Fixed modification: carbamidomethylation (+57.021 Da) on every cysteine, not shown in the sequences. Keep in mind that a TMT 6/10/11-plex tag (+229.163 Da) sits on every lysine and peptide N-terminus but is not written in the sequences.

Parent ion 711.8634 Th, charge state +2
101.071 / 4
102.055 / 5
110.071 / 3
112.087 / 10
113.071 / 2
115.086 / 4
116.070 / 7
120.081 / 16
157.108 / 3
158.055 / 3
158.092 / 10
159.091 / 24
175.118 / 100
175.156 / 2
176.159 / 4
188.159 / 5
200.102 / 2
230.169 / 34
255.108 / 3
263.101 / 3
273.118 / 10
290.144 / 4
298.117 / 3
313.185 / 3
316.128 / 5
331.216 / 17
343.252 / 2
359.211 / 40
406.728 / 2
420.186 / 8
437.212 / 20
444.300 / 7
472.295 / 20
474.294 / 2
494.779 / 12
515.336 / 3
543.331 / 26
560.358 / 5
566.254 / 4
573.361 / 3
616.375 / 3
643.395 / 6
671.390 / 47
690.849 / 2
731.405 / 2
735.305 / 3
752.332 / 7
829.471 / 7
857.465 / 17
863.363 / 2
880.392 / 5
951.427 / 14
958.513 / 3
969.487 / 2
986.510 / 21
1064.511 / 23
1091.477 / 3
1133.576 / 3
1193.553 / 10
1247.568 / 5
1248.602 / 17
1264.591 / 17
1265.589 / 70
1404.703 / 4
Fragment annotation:
ion	m/z
y1 +R	175.118
y2 +D	290.144
y3 +F	437.212
y4 +E	566.254
y5 +W	752.332
y6 +Q	880.392
y7 +A	951.427
y8 +L	1064.511
b1 +E	359.211
b2 +L	472.295
b3 +A	543.331
b4 +Q	671.390
b5 +W	857.465
b6 +E	986.510
b7 +F	1133.576
b8 +D	1248.602
y1-H2O	157.108
y1-NH3	158.092
y2-NH3	273.118
y3-NH3	420.186
y5-NH3	735.305
y6-NH3	863.363
b6-NH3	969.487
a1	331.216
a2	444.300
a3	515.336
a4	643.395
a5	829.471
a6	958.513
AQ internal	200.102
FD internal	263.101
WE-H2O internal	298.117
LAQ internal	313.185
WE internal	316.128
imm(Q)	101.071
imm(E)	102.055
imm(R-NH3)	112.087
imm(F)	120.081
imm(W)	159.091
whole tag	230.169
Plausible peptides:
1. ELAQWEFDR | firm, 99%
Modifications: only the fixed ones; Theoretical neutral mass: 1421.7142 Da; Mass error: -1.4 ppm; From protein: EF-hand domain-containing protein (NEMVEDRAFT_v1g245074, A7SG90); Position in protein: 159-167; Protein's organism: Nematostella vectensis; Precursor neutral mass: 1421.712 Da

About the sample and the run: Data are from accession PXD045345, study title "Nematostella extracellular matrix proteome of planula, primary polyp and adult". The sample comes from Nematostella vectensis. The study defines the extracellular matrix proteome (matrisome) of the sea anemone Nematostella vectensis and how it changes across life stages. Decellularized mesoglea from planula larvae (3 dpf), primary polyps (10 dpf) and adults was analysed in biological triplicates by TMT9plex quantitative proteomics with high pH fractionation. Cleavage enzyme: trypsin. Instrument | Q Exactive.